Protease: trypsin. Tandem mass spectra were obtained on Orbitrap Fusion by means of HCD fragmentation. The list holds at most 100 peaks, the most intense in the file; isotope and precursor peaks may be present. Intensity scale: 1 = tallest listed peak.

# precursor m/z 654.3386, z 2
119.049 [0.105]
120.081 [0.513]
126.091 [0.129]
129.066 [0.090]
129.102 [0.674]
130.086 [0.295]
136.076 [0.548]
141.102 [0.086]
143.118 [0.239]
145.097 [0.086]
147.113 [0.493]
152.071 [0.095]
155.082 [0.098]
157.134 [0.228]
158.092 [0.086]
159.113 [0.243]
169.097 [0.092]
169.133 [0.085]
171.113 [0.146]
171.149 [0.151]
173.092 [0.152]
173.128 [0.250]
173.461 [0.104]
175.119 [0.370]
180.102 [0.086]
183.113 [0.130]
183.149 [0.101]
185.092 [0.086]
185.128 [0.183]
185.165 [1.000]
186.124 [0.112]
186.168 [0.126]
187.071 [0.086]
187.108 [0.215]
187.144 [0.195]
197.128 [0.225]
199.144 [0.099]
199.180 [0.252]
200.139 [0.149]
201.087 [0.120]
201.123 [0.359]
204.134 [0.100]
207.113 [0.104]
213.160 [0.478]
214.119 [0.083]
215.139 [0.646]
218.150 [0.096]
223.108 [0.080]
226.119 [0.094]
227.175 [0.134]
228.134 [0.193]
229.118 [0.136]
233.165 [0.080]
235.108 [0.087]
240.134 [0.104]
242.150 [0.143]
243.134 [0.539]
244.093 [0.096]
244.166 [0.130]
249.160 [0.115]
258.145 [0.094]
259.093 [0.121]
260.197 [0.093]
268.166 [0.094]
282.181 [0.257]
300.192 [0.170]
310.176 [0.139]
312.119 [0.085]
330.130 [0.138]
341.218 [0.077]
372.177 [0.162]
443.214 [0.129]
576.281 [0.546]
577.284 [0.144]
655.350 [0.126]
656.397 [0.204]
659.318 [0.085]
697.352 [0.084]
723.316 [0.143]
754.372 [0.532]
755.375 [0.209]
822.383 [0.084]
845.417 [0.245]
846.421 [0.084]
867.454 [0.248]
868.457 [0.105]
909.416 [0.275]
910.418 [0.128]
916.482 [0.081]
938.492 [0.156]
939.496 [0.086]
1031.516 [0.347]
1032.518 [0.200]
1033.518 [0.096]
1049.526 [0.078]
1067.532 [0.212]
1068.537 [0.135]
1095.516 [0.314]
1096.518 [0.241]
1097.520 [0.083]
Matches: {"IVSVSVM[+15.9949]PC[+57.0215]TAK": "99%"}
Chemical formula: C55H98N14O18S2
Precursor mass error: +0.1 ppm
Explained intensity: 37%
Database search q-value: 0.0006
Measured neutral mass: 1306.663 Da
Stretches of unproven order: I1-V2, P8-T10
Annotation: [(147.113, "y1"), (218.150, "y2"), (576.281, "y5"), (723.316, "y6"), (822.383, "y7"), (909.416, "y8"), (1095.516, "y10"), (213.160, "b2"), (300.192, "b3"), (129.102, "y1-H2O"), (130.086, "y1-NH3"), (200.139, "y2-H2O"), (201.123, "y2-NH3"), (659.318, "y6-CH4SO"), (845.417, "y8-CH4SO"), (1031.516, "y10-CH4SO"), (282.181, "b3-H2O"), (185.165, "a2"), (186.168, "a2 13C"), (577.284, "y5 13C"), (846.421, "y8-CH4SO 13C"), (910.418, "y8 13C"), (1032.518, "y10-CH4SO 13C"), (1033.518, "y10-CH4SO 13C2"), (1096.518, "y10 13C"), (1097.520, "y10 13C2")]
Probable co-eluting peptide: IEEALGSTAQYK (2+, m/z 655.34): b2 243.134, y2 310.176, b3 372.177, b4 443.214, y6 697.352, y7 754.372, y8 867.454, y9 938.492, y10 1067.532